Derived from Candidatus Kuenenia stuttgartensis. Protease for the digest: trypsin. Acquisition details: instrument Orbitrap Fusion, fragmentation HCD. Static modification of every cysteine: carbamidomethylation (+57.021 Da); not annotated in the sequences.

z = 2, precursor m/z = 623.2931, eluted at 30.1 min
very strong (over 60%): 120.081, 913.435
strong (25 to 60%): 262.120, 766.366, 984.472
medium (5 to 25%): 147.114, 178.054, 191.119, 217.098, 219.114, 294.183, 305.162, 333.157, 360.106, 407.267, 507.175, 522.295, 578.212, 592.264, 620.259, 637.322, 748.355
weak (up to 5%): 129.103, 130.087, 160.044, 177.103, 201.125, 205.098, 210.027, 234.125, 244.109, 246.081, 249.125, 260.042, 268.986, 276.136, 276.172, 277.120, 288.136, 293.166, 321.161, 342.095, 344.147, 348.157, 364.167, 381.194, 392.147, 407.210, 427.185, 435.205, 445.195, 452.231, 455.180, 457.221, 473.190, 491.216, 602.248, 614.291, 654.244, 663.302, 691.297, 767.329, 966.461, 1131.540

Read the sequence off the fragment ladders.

Precursor m/z 623.2931, charge 2+, neutral mass 1244.572 Da.

The y series is read from the C-terminus and starts from water plus a proton (19.018):
y1 147.114: +128.096 = K
y2 294.183: +147.069 = F
y3 407.267: +113.084 = L/I
y4 522.295: +115.028 = D
y5 637.322: +115.027 = D
y6 766.366: +129.044 = E
y7 913.435: +147.069 = F
y8 984.472: +71.037 = A
y9 1131.540: +147.068 = F
From: last y ion; to: whole peptide (MH+); difference: 114.04 = a gap consistent with N, or G + G

b series, N-terminal residue first, counted from a proton (1.007):
b ion 262.120: +261.113 = a gap that may be F + N (this step gives no order)
b ion 333.157: +71.037 = A

Partial sequence: [114.04]FAFEDDLFK. L stands for leucine or isoleucine, which have the same mass.

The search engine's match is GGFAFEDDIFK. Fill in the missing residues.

GG weighs 114.043, for the gap of 114.04.
Its calculated mass is 1244.571 Da, and the precursor gives 1244.572.

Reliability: high, 99%
Explained peaks: F immonium (120.081); y1-18 (129.103); y1-17 (130.087); y1 (147.114); internal-GF-28 (177.103); internal-FA-28 (191.119); internal-GF (205.098); internal-FA (219.114); a3 (234.125); b3-18 (244.109); internal-FE-28 (249.125); b3 (262.120); internal-GFA (276.136); y2-18 (276.172); internal-FE (277.120); y2 (294.183); a4 (305.162); b4 (333.157); internal-EDD-18 (342.095); internal-DDI (344.147); internal-AFE (348.157); internal-EDD (360.106); internal-FED (392.147); y3 (407.267); y7^2 (457.221); internal-EDDI (473.190); internal-DDIF (491.216); internal-FEDD (507.175); y4 (522.295); precursor-18^2 (614.291); y5 (637.322); y6-18 (748.355); y6 (766.366); y7 (913.435); y8-18 (966.461); y8 (984.472); y9 (1131.540)